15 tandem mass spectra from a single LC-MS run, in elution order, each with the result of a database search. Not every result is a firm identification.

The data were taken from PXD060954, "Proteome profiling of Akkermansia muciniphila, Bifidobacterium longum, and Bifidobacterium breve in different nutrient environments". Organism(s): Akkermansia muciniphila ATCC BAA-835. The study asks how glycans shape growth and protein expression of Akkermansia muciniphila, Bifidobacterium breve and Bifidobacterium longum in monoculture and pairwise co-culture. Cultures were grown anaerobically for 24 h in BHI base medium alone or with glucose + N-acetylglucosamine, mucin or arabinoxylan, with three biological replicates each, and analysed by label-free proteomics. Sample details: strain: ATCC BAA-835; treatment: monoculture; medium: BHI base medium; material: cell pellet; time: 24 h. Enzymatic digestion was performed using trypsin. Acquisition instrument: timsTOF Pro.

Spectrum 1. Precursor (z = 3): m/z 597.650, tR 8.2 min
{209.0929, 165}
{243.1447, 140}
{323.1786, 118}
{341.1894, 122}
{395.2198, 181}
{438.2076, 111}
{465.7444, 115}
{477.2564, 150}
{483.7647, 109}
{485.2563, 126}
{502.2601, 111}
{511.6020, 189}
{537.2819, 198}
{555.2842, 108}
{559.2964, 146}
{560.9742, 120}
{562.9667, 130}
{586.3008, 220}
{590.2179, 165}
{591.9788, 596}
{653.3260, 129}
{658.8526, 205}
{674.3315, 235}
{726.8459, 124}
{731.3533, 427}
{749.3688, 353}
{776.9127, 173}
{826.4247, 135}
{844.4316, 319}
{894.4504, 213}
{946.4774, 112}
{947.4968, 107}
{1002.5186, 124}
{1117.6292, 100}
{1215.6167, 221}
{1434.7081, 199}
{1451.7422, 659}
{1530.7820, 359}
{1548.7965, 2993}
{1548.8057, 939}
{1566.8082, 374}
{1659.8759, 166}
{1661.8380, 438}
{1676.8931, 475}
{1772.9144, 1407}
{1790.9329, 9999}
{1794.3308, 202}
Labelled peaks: 341.1894 = y(3); 438.2076 = y(4); 537.2819 = y(5); 674.3315 = y(6); 731.3533 = y(7); 844.4316 = y(8); 1002.5186 = y(10); 1215.6167 = y(12); 1451.7422 = y(14); 1548.8057 = y(15); 1676.8931 = y(16); 243.1447 = b(2); 477.2564 = b(4); 395.2198 = b(7)^2+; 947.4968 = b(9); 1117.6292 = b(11); 323.1786 = y(3)-H2O; 826.4247 = y(8)-H2O; 1434.7081 = y(14)-NH3; 1530.7820 = y(15)-H2O; 1659.8759 = y(16)-NH3; 559.2964 = b(5)-NH3; 465.7444 = b(9)-NH3^2+; 591.9788 = p-NH3^3+; 1790.9329 = p
Peptide: NKPHVNVGTIGHVD[-18.0106]HGK (0.85)

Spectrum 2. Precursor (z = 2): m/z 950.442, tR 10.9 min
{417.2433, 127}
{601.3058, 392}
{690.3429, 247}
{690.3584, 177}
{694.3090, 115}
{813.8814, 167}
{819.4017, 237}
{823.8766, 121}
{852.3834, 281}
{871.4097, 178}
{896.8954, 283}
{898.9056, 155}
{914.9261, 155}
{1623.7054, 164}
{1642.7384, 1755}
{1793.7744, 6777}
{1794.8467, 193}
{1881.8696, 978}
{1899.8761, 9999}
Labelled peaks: 417.2433 = y(3); 690.3584 = y(5); 819.4017 = y(6); 1642.7384 = y(15); 871.4097 = y(16)^2+; 914.9261 = y(17)^2+; 601.3058 = y(4)-H2O; 1899.8761 = p
Peptide: ASVPSGASTGEHEAW[+15.9949]ELR (0.40)

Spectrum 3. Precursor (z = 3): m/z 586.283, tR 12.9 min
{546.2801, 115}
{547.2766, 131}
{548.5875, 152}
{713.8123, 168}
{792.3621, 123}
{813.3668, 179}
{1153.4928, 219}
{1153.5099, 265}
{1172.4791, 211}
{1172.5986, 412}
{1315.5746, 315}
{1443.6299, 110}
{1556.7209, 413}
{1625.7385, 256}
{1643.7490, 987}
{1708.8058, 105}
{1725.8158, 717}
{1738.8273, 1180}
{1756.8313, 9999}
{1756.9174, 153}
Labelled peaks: 546.2801 = y(4); 1315.5746 = y(12); 1443.6299 = y(13); 1556.7209 = y(14); 1643.7490 = y(15); 548.5875 = y(15)^3+; 1153.5099 = y(10)-H2O; 713.8123 = y(13)-NH3^2+; 1625.7385 = y(15)-H2O; 813.3668 = y(15)-H2O^2+; 1756.8313 = p
Peptide: ISIQGSSGLSKDEIER with a calcium ion in place of two protons (+37.947 Da) (unlocalised) (0.40)

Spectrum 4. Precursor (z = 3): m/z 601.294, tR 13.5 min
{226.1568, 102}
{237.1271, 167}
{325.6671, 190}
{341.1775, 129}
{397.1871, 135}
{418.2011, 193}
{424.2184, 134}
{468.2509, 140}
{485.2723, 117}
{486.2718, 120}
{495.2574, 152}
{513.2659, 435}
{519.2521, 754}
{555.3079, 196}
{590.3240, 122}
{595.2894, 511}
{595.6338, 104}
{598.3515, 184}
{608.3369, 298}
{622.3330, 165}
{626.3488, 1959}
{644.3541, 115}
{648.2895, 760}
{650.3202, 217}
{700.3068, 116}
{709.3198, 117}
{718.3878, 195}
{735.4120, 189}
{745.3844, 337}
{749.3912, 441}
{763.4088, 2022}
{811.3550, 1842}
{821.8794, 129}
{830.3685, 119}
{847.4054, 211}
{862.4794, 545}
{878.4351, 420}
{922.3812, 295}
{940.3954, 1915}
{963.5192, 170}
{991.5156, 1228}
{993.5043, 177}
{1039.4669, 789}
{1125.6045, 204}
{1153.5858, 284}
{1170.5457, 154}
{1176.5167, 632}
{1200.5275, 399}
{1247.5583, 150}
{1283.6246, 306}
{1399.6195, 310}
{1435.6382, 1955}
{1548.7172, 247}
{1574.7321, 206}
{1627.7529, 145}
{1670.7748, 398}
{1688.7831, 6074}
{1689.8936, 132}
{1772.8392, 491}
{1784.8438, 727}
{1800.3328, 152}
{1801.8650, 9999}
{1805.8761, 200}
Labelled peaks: 418.2011 = y(3); 519.2521 = y(4); 648.2895 = y(5); 811.3550 = y(6); 940.3954 = y(7); 1039.4669 = y(8); 1176.5167 = y(9); 1247.5583 = y(10); 709.3198 = y(12)^2+; 555.3079 = b(6); 626.3488 = b(7); 763.4088 = b(8); 862.4794 = b(9); 991.5156 = b(10); 1283.6246 = b(12); 1627.7529 = b(15); 922.3812 = y(7)-H2O; 1399.6195 = y(12)-H2O; 700.3068 = y(12)-H2O^2+; 608.3369 = b(7)-H2O; 745.3844 = b(8)-H2O; 598.3515 = a(7); 735.4120 = a(8); 963.5192 = a(10); 595.2894 = p-H2O^3+; 1801.8650 = p
Peptide: GITIST[-18.0106]AHVEYETENR (0.35) / GITIS[-18.0106]TAHVEYETENR (0.25) / GIT[-18.0106]ISTAHVEYETENR (0.25)
Positional isomers that this scan does not fully resolve.

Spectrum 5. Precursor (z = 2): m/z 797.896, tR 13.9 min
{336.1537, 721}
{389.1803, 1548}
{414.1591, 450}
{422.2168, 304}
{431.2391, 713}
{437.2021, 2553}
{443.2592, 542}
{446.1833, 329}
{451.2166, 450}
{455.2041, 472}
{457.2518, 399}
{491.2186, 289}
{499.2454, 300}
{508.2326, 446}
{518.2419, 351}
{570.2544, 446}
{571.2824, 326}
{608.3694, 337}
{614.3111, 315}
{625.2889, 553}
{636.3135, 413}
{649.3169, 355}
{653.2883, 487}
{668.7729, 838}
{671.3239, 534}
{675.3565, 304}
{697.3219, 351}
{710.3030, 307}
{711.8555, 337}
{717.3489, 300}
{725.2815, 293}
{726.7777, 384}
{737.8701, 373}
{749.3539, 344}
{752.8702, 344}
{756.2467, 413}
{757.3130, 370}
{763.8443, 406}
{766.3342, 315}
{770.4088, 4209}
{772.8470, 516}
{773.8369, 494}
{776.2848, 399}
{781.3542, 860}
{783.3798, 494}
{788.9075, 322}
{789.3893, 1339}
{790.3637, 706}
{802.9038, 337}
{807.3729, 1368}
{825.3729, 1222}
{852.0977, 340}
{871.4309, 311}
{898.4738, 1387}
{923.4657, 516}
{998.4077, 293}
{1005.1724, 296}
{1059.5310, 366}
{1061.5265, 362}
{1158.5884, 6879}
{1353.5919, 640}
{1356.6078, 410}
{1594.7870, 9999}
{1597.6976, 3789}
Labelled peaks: 431.2391 = y(4); 770.4088 = y(7); 898.4738 = y(8); 1061.5265 = y(9); 1158.5884 = y(10); 711.8555 = y(12)^2+; 336.1537 = b(3); 437.2021 = b(4); 697.3219 = b(6); 825.3729 = b(7); 571.2824 = y(10)-NH3^2+; 807.3729 = b(7)-H2O; 789.3893 = p-NH3^2+; 1594.7870 = p; 389.1803 = PYQ internal
Peptide: TAYTPYQPEIAQGR (0.99)

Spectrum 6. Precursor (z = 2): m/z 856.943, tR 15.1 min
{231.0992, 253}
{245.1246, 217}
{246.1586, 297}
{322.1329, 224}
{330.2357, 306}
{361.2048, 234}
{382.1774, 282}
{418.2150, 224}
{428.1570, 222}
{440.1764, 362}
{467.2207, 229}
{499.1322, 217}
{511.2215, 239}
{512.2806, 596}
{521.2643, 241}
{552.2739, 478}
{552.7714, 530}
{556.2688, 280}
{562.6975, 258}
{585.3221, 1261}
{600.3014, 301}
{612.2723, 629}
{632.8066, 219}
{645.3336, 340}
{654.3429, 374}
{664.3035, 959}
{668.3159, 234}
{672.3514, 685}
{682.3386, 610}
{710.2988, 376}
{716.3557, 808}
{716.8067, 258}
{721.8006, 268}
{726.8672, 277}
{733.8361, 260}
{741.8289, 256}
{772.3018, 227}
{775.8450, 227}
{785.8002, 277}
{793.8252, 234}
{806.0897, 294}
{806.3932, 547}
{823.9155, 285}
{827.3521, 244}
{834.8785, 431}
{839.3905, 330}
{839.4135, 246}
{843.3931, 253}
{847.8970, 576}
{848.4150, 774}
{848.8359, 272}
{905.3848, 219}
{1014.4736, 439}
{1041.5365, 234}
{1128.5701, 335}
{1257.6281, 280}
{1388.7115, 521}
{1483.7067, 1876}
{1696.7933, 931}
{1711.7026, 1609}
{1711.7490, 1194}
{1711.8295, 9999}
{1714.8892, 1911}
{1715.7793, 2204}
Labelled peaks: 246.1586 = y(2); 645.3336 = y(6); 716.3557 = y(7); 1041.5365 = y(10); 521.2643 = y(10)^2+; 1128.5701 = y(11); 585.3221 = b(5); 672.3514 = b(6); 556.2688 = y(11)-NH3^2+; 654.3429 = b(6)-H2O; 848.4150 = p-NH3^2+
Peptide: LLTEQSPDIAQGVDAR (0.45)

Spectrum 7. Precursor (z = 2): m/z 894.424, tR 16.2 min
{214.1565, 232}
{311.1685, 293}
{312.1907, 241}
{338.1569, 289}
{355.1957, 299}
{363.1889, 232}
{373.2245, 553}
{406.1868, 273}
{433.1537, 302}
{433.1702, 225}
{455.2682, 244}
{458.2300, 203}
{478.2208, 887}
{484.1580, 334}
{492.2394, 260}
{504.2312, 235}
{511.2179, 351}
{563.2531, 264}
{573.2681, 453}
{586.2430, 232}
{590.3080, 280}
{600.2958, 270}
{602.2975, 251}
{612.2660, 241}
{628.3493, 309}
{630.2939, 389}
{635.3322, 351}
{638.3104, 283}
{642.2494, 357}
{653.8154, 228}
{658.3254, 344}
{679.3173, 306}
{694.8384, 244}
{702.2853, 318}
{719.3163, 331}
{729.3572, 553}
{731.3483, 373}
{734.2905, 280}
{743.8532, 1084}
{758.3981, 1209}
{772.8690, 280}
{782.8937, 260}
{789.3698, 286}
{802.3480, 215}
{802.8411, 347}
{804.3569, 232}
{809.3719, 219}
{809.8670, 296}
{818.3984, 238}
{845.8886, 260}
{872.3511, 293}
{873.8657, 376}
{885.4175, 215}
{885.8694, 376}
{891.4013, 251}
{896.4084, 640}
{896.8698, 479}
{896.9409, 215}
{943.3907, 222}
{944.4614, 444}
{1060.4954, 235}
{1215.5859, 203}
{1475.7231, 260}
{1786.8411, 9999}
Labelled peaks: 406.1868 = y(3); 590.3080 = y(5); 758.3981 = y(7); 944.4614 = y(9); 1215.5859 = y(12); 743.8532 = y(15)^2+; 809.3719 = y(16)^2+; 573.2681 = b(6); 630.2939 = b(7); 729.3572 = b(8); 602.2975 = a(7); 885.4175 = p-H2O^2+; 809.8670 = y(16)^2+ 13C
Peptide: VAMVGDGVN[+0.9840]DAPALAC[+57.0215]AR (0.99)

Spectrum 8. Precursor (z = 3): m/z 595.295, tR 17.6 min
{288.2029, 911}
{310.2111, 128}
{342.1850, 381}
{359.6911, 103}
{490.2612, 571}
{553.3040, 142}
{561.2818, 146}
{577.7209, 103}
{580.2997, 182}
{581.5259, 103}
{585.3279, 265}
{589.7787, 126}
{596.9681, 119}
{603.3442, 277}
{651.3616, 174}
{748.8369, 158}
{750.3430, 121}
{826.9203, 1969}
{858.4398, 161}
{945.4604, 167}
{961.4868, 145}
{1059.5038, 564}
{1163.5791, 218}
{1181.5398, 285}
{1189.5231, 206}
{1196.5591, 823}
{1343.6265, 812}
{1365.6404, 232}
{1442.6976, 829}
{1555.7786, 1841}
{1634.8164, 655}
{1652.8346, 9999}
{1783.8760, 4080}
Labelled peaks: 288.2029 = y(2); 490.2612 = y(4); 603.3442 = y(5); 858.4398 = y(8); 945.4604 = y(9); 1059.5038 = y(11); 1196.5591 = y(12); 1343.6265 = y(13); 1442.6976 = y(14); 1555.7786 = y(15); 1652.8346 = y(16); 826.9203 = y(16)^2+; 342.1850 = b(3); 1181.5398 = b(12); 748.8369 = b(15)^2+; 585.3279 = y(5)-H2O; 589.7787 = y(12)-H2O^2+; 1634.8164 = y(16)-H2O; 1783.8760 = p; 310.2111 = PLV internal; 651.3616 = PLVFHG internal
Peptide: MPLVFHGGSGS[-18.0106]ELSDIR (0.50) / MPLVFHGGSGSE[-18.0106]LSDIR (0.25) / MPLVFHGGS[-18.0106]GSELSDIR (0.15)
Positional isomers that this scan does not fully resolve.

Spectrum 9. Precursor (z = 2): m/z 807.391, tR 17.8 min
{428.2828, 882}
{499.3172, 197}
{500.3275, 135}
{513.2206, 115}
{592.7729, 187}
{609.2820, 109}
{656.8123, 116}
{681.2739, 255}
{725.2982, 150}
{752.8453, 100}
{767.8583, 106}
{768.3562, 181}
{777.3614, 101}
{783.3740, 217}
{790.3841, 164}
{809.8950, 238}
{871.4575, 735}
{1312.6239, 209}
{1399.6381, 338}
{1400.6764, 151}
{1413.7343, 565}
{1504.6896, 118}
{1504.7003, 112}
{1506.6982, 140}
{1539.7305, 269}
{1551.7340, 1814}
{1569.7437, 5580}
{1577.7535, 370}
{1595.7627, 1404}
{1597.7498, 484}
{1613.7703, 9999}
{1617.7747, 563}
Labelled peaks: 428.2828 = y(4); 499.3172 = y(5); 592.7729 = y(12)^2+; 725.2982 = b(8); 871.4575 = y(9)-H2O; 1539.7305 = y(16)-NH3; 1613.7703 = p
Peptide: GLSTAVGDEGGFAPALK and an aluminium ion in place of three protons (+23.958 Da), position not fixed by the fragments (0.40)

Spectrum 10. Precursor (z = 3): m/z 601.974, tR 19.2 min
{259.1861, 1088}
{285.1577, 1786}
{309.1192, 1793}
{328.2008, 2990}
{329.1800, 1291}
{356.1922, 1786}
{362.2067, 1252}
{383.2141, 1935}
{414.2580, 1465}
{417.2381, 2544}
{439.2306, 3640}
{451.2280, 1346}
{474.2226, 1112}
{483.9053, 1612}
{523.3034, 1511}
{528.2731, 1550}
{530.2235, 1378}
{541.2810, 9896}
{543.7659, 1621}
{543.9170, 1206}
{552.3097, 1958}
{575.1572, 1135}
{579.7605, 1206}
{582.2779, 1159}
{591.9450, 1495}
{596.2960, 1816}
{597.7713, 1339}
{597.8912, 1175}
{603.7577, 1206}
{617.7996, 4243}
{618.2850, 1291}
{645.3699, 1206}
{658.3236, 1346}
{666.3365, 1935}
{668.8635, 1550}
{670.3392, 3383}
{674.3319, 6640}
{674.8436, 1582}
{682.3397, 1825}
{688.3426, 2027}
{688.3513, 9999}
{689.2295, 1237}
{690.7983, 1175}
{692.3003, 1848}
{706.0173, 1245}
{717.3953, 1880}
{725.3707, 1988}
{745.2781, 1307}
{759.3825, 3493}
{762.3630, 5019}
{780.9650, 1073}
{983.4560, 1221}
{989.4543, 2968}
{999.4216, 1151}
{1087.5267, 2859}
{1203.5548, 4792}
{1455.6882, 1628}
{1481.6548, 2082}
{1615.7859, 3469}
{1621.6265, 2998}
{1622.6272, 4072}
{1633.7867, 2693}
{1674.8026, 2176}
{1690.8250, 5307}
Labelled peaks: 383.2141 = y(3); 541.2810 = y(5); 688.3513 = y(6); 759.3825 = y(7); 1087.5267 = y(10); 617.7996 = y(11)^2+; 674.3319 = y(12)^2+; 1633.7867 = y(15); 1690.8250 = y(16); 285.1577 = b(3); 356.1922 = b(4); 717.3953 = b(7); 670.3392 = y(6)-H2O; 1615.7859 = y(15)-H2O; 439.2306 = b(5)-H2O; 552.3097 = b(6)-H2O; 596.2960 = p-NH3^3+; 362.2067 = TLF internal
Peptide: LGNATLFVNDAFGTAHR (0.99)

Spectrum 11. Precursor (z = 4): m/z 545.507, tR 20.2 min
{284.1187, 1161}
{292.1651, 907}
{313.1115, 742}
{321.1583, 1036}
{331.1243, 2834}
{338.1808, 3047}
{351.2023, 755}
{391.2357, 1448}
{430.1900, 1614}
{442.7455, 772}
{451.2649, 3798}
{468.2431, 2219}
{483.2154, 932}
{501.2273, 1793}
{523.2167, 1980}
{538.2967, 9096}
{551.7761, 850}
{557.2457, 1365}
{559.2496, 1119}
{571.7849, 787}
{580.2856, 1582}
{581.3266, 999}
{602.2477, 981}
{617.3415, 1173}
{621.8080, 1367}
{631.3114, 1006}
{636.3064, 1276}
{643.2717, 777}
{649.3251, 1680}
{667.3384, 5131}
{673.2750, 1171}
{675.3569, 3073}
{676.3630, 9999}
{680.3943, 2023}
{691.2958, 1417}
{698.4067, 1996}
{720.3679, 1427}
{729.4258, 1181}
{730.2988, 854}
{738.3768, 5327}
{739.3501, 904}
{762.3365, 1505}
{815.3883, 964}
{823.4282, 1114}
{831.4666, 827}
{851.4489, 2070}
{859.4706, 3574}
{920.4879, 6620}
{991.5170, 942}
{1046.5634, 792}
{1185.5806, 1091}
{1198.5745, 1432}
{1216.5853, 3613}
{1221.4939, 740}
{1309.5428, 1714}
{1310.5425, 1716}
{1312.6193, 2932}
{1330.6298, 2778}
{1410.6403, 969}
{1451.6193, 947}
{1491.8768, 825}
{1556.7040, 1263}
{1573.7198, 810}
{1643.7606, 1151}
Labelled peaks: 338.1808 = y(2); 451.2649 = y(3); 538.2967 = y(4); 691.2958 = y(5); 762.3365 = y(6); 331.1243 = b(3); 430.1900 = b(4); 501.2273 = b(5); 673.2750 = b(7); 730.2988 = b(8); 321.1583 = y(2)-NH3; 313.1115 = b(3)-H2O; 483.2154 = b(5)-H2O
Peptide: TNDVAGDGTTTATVLAESIYR and an aluminium ion in place of three protons (+23.958 Da), position not fixed by the fragments (0.90)

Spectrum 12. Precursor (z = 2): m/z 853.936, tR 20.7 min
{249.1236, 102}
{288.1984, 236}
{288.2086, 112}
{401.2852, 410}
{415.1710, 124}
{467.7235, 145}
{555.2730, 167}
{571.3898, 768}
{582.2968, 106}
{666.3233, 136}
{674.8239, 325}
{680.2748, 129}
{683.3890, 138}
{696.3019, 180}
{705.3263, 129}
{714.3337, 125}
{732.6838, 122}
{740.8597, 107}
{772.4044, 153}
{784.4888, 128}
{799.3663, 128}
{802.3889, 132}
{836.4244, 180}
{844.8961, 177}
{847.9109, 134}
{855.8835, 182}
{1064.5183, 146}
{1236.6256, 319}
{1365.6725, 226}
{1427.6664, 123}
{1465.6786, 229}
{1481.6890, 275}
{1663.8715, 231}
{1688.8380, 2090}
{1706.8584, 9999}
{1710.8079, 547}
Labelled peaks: 288.1984 = y(2); 401.2852 = y(3); 571.3898 = y(5); 784.4888 = y(7); 1236.6256 = y(12); 1365.6725 = y(13); 740.8597 = y(14)^2+; 674.8239 = y(13)-NH3^2+; 1706.8584 = p
Peptide: LLDEGQAGDNVGLLLR plus an aluminium ion in place of three protons (+23.958 Da), site not determined (0.40)

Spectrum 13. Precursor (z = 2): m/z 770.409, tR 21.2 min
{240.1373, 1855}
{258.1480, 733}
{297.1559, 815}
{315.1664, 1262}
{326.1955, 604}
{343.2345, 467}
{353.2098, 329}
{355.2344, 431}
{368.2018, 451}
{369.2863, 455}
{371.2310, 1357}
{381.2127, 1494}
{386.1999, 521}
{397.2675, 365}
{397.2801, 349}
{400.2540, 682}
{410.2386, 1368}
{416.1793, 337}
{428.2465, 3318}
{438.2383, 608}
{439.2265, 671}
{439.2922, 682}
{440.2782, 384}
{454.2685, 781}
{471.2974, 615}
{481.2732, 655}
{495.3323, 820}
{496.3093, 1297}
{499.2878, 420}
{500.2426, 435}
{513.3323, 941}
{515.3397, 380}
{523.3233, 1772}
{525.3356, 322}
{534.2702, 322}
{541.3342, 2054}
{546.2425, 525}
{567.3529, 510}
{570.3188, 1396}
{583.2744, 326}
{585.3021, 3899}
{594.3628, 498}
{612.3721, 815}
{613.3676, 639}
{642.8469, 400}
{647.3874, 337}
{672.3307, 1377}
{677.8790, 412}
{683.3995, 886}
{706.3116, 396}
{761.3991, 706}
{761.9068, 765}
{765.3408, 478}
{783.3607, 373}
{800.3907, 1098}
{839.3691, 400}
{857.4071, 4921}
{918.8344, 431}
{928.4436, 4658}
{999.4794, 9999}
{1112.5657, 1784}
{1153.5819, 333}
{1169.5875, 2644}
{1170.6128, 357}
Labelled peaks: 381.2127 = y(3); 438.2383 = y(4); 585.3021 = y(5); 672.3307 = y(6); 800.3907 = y(7); 857.4071 = y(8); 928.4436 = y(9); 999.4794 = y(10); 500.2426 = y(10)^2+; 1112.5657 = y(11); 1169.5875 = y(12); 258.1480 = b(3); 371.2310 = b(4); 428.2465 = b(5); 541.3342 = b(6); 612.3721 = b(7); 683.3995 = b(8); 783.3607 = y(7)-NH3; 240.1373 = b(3)-H2O; 353.2098 = b(4)-H2O; 410.2386 = b(5)-H2O; 523.3233 = b(6)-H2O; 594.3628 = b(7)-H2O; 343.2345 = a(4); 400.2540 = a(5); 513.3323 = a(6); 761.3991 = p-H2O^2+; 761.9068 = p-NH3^2+; 355.2344 = IGIA internal; 397.2801 = LIGI internal
Peptide: GSLIGIAAGQSFGSFK (0.99)

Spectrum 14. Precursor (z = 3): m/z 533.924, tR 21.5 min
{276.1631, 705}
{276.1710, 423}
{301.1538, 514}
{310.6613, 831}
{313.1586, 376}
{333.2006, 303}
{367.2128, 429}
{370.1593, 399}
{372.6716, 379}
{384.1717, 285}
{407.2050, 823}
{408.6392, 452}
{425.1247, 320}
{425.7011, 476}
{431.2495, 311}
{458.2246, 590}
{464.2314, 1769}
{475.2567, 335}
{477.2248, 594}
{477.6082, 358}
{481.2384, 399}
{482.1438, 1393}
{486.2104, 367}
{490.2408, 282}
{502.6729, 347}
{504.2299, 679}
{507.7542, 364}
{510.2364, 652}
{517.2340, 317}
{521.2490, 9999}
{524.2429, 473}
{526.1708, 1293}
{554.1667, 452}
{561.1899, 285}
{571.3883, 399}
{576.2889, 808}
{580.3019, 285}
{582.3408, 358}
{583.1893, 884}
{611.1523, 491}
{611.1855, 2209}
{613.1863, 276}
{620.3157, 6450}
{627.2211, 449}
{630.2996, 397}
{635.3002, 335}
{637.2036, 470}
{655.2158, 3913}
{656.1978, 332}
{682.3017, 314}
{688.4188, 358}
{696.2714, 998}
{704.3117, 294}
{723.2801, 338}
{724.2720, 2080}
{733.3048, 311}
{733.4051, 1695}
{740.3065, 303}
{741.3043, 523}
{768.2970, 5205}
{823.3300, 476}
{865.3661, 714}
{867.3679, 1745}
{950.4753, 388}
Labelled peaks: 276.1631 = y(2); 407.2050 = y(3); 464.2314 = y(4); 521.2490 = y(5); 620.3157 = y(6); 310.6613 = y(6)^2+; 733.4051 = y(7); 481.2384 = y(13)^3+; 526.1708 = b(5); 655.2158 = b(6); 768.2970 = b(7); 867.3679 = b(8); 504.2299 = y(5)-NH3; 637.2036 = b(6)-H2O; 627.2211 = a(6); 740.3065 = a(7); 425.1247 = GD[+23.9581]ID internal
Peptide: TGDIDELVLVGGMTR with an aluminium ion in place of three protons (+23.958 Da); the site is not settled (0.90)

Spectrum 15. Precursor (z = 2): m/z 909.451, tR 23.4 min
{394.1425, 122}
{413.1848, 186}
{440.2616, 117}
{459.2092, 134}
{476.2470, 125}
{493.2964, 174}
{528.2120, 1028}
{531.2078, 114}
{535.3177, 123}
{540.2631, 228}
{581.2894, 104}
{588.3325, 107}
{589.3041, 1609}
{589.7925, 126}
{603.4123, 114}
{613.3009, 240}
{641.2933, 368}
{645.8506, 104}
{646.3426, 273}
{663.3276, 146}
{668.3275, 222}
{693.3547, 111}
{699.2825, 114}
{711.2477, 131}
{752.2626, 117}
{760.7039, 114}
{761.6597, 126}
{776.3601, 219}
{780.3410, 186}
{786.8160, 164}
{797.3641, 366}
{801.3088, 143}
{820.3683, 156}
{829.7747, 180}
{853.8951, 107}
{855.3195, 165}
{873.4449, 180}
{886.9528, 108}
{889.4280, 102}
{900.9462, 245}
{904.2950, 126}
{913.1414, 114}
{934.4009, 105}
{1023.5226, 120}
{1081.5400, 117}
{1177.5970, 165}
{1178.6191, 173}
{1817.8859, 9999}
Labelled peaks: 540.2631 = y(4); 668.3275 = y(6); 797.3641 = y(7); 1023.5226 = y(9); 1177.5970 = y(11); 589.3041 = y(11)^2+; 645.8506 = y(12)^2+; 413.1848 = b(4); 528.2120 = b(5); 641.2933 = b(6); 780.3410 = y(7)-NH3; 613.3009 = a(6); 900.9462 = p-NH3^2+; 1817.8859 = p
Peptide: C[+39.9949]VVADIPGIIEGAHNNR (0.35)